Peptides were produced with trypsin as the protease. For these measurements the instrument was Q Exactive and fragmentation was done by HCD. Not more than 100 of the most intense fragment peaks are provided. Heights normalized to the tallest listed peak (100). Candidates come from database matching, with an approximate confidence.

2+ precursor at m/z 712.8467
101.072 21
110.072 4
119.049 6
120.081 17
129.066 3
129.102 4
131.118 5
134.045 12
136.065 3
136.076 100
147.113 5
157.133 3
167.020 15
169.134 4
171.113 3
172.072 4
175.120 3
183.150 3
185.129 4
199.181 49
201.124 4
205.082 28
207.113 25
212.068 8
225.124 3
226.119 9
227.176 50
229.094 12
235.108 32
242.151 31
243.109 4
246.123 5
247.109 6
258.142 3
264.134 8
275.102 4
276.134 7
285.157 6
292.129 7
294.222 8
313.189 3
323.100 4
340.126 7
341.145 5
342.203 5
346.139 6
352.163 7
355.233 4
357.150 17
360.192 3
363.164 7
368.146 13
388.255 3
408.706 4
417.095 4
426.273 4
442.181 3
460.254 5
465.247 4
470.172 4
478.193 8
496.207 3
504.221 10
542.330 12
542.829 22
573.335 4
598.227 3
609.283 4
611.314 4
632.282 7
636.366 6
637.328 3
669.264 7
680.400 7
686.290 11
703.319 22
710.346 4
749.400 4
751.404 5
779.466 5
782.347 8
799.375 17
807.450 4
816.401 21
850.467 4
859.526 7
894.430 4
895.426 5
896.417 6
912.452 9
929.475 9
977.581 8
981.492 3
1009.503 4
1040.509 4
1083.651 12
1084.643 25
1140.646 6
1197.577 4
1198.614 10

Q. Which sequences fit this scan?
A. NNQFQALLQYAD
Chance of being right: 99%
Runners-up: none close

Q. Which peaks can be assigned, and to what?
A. immonium Q = 101.072; immonium F = 120.081; y1 = 134.045; immonium Y = 136.076; y2 = 205.082; b2-NH3 = 212.068; b2 = 229.094; internal-QAL = 313.189; b3-NH3 = 340.126; internal-LLQ = 355.233; b3 = 357.150; y3 = 368.146; internal-QALL = 426.273; internal-FQAL = 460.254; y4-H2O = 478.193; y4 = 496.207; b4 = 504.221; y5 = 609.283; b5 = 632.282; b6-NH3 = 686.290; b6 = 703.319; b7-NH3 = 799.375; b7 = 816.401; b8-NH3 = 912.452; b8 = 929.475; b9-NH3 = 1040.509

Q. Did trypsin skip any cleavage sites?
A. None.

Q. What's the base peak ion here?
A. m/z: 136.076 | Ion: immonium Y | Description: the immonium ion of tyrosine